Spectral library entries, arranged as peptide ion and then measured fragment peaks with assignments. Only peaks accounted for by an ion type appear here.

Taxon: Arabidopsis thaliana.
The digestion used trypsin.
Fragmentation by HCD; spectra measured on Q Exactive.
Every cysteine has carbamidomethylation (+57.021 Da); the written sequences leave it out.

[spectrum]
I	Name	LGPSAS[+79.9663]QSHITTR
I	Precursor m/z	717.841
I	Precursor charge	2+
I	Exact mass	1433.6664
mz | RA | label
--- | --- | ---
668.854 | 1000 | parent-H3PO4++
583.799 | 393 | y11-H3PO4++
612.310 | 274 | y12-H3PO4++
632.788 | 219 | y11++
377.214 | 129 | y3+
661.298 | 125 | y12++
911.470 | 84 | y8-H3PO4+
708.841 | 83 | parent-H2O++
982.505 | 82 | y9-H3PO4+
175.119 | 69 | y1+
490.299 | 68 | y4+
714.391 | 67 | y6+
1069.539 | 63 | y10-H3PO4+
491.756 | 62 | y9-H3PO4++
842.447 | 49 | y7+
1009.439 | 47 | y8+
627.356 | 45 | y5+
535.274 | 37 | y10-H3PO4++
426.236 | 27 | b5+
276.167 | 27 | y2+
216.098 | 27 | internal QS
960.492 | 23 | b10-H3PO4+
188.103 | 21 | internal QS-CO
623.782 | 21 | y11-H2O++
408.225 | 21 | b5-H2O+
Estimated probability: 0.99

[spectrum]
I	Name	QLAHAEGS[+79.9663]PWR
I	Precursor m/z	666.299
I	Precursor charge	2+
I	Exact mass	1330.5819
mz | RA | label
--- | --- | ---
657.787 | 1000 | parent-NH3++
617.314 | 388 | parent-H3PO4++
657.293 | 387 | parent-H2O++
458.251 | 243 | y3+
784.374 | 166 | y7-H3PO4+
175.119 | 117 | y1+
882.351 | 99 | y7+
214.155 | 90 | a2+
992.469 | 87 | y9-H3PO4+
921.431 | 86 | y8-H3PO4+
510.206 | 81 | y8++
461.219 | 80 | y8-H3PO4++
713.337 | 77 | y6-H3PO4+
545.727 | 73 | y9++
433.219 | 69 | b4-NH3+
776.369 | 68 | b8-H3PO4+
242.150 | 63 | b2+
1019.413 | 61 | y8+
584.296 | 56 | y5-H3PO4+
1090.444 | 54 | y9+
313.187 | 49 | b3+
496.738 | 48 | y9-H3PO4++
224.139 | 47 | b2-H2O+
209.103 | 46 | internal AH
504.255 | 40 | b5-NH3+
811.318 | 33 | y6+
682.271 | 29 | y5+
295.177 | 27 | b3-H2O+
450.244 | 25 | b4+
521.285 | 24 | b5+
409.184 | 24 | internal AHAE
432.235 | 24 | b4-H2O+
Estimated probability: 0.99

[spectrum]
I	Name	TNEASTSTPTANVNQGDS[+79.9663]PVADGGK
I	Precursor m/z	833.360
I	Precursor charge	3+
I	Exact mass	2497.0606
mz | RA | label
--- | --- | ---
853.873 | 1000 | y17++
982.388 | 876 | y10+
1224.485 | 790 | y12+
447.220 | 706 | y5+
216.098 | 662 | b2+
643.341 | 640 | y7+
376.183 | 600 | y4+
261.156 | 550 | y3+
845.366 | 536 | y17-NH3++
345.141 | 532 | b3+
792.337 | 437 | b8+
416.178 | 417 | b4+
1093.416 | 359 | y11-NH3+
774.328 | 300 | b8-H2O+
1126.513 | 278 | y12-H3PO4+
1175.512 | 273 | b12+
384.188 | 271 | internal PTAN
810.336 | 270 | y8+
884.411 | 257 | y10-H3PO4+
399.152 | 253 | b4-NH3+
904.897 | 242 | y18++ 13C
586.248 | 232 | b6-H2O+
612.750 | 224 | y12++
483.257 | 224 | internal PTANV
315.130 | 217 | internal NEA
904.399 | 200 | y18++
1437.602 | 185 | y14+
925.367 | 177 | y9+
503.211 | 164 | b5+
555.729 | 161 | y11++
673.283 | 155 | b7-H2O+
597.299 | 148 | internal PTANVN
204.134 | 147 | y2+
Estimated probability: 0.99